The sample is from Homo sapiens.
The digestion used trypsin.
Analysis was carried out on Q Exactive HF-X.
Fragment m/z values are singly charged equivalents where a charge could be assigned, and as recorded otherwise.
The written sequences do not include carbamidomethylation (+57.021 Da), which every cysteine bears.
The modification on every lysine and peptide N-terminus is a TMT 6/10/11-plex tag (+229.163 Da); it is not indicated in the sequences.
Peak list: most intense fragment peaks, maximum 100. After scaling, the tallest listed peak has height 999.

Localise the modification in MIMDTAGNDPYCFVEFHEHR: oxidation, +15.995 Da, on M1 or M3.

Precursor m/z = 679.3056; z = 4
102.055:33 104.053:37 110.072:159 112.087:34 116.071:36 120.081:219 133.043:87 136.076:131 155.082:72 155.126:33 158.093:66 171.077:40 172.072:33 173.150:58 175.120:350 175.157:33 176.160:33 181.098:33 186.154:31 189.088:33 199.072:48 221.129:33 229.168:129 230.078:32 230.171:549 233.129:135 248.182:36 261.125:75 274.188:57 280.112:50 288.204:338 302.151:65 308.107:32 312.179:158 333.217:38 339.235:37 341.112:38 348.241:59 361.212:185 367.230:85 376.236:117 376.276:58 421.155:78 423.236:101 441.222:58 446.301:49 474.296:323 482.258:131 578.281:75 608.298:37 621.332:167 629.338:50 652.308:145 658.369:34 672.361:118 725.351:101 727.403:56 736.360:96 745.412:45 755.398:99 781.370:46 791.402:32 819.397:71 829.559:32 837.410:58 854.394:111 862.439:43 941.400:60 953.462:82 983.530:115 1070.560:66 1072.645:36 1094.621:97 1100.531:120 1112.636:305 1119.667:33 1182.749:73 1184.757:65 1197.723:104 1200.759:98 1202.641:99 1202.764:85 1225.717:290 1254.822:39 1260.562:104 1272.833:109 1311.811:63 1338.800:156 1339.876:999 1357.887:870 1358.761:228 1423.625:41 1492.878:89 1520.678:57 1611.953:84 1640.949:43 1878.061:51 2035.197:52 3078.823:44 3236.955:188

The modification resides on M3; written in full, MIM[+15.9949]DTAGNDPYCFVEFHEHR. Agreement with b1 at 361.212 and b2 at 474.296 is found for M3 but not for M1.

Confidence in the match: 0.99
Fragment matches:
230.171: cleaved tag
175.120: y1
474.296: b2
120.081: imm F
361.212: b1
621.332: b3
110.072: imm H
312.179: y2
136.076: imm Y
1100.531: y8
672.361: b4-64
854.394: y6
1260.562: y9
725.351: y5
736.360: b4
133.043: imm C(cam)
953.462: y7
421.155: PYC internal
578.281: y4
819.397: b5-18
158.093: y1-17
837.410: b5
441.222: y3
1520.678: y11
446.301: a2
1423.625: y10
333.217: a1
104.053: imm M
112.087: imm R-17
102.055: imm E